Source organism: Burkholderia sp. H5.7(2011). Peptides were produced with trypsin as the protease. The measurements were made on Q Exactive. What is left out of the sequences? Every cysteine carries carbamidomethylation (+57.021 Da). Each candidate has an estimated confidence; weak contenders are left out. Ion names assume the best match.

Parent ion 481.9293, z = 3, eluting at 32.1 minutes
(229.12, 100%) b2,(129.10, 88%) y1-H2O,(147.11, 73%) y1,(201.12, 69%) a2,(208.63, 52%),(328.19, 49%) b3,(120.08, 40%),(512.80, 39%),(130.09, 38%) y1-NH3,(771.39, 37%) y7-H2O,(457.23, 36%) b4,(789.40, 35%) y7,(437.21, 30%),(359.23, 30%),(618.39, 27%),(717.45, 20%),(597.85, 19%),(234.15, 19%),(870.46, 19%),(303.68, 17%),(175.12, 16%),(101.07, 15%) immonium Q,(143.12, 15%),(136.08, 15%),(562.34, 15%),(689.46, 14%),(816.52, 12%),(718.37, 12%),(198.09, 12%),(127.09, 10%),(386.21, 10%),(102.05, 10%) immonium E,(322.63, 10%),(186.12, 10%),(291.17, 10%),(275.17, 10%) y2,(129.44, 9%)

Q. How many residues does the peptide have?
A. 13 residues.

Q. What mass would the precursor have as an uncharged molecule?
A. The expression (m/z − 1.00728) × 3 evaluates to 1442.766 Da.

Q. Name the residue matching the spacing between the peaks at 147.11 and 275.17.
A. gap=128.06; residue=glutamine (Q); residue mass=128.06

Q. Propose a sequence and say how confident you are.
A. VEVEVVGTQEVQK
Conf.: near certain, 99%
Could also be: none found